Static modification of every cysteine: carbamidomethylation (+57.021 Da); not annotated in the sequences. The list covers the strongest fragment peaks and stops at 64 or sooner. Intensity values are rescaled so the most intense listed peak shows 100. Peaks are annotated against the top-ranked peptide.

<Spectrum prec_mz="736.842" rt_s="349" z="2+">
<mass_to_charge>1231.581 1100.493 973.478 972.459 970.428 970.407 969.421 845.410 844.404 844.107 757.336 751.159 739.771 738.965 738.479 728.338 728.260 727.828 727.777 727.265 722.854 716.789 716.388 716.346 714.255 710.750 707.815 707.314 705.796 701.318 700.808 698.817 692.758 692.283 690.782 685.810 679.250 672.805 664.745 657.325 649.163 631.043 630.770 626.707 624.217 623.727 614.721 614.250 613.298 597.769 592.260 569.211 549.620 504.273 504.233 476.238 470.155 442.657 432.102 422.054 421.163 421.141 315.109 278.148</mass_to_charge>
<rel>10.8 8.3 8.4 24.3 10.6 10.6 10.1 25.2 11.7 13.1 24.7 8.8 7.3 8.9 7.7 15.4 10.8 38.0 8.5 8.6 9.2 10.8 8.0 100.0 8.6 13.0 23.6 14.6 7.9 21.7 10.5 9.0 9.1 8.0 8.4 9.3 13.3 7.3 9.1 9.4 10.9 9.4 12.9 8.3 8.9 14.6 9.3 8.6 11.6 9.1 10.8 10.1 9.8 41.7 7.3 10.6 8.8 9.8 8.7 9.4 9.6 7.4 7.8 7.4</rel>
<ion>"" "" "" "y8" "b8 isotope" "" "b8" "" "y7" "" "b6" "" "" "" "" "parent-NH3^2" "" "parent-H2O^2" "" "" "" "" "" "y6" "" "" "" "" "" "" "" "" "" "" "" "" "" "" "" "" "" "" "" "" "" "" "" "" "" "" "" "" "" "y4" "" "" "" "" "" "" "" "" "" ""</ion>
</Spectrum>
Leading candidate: KDEQQQPDLSER, 0.90
Modifications: none; Formula: C59H97N19O25; Calculated mass: 1471.6903 Da; Explained intensity: 33%; Cleavages seen: 4 of 11; Order not shown by the fragments: K1-Q4, P7-D8, L9-R12

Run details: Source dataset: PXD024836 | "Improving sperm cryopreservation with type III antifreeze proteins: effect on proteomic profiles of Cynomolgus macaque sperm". The digest was prepared with trypsin. Which instrument? timsTOF Pro.